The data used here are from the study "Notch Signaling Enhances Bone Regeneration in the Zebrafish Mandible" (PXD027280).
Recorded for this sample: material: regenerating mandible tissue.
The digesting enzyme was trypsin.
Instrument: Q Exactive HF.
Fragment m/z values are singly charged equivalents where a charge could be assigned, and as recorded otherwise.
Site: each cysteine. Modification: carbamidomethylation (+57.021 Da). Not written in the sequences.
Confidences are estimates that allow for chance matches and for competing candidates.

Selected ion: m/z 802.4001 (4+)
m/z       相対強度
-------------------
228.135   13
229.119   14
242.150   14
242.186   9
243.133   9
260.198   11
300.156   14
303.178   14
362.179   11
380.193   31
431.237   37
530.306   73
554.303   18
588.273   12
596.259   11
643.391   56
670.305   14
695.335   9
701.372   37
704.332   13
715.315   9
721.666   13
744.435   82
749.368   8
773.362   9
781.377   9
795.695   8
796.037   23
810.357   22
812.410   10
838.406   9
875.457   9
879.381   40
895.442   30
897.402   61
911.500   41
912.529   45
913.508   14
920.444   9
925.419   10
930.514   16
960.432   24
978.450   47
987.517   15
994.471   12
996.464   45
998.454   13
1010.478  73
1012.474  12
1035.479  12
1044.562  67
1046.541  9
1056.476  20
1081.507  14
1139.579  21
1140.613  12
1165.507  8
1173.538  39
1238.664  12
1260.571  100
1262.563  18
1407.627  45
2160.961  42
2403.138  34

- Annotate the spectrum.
  y2 +QR = 303.178 | y3 +Q = 431.237 | y4 +V = 530.306 | y5 +L = 643.391 | y6 +T = 744.435 | y7 +W = 930.514 | y9 +GG = 1044.562 | b2 +IK = 242.186 | b8 = 812.410 | b11 +VVE = 1139.579 | b12 +V = 1238.664 | b13^2+ +Y = 701.372 | b14^2+ +C = 781.377 | y10-NH3 = 1140.613 | internal GLG = 228.135

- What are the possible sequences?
  IKPAGSEEVVEVYCDQSTGLGGWTLVQQR
P(correct): 0.99

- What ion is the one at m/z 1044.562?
  Assignment for m/z 1044.562: y9, i.e. the last 9 residues (GGWTLVQQR), charge 1+.

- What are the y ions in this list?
  y2, y3, y4, y5, y6, y7 and y9.

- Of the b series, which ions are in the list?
  b2, b8, b11, b12, b13 and b14.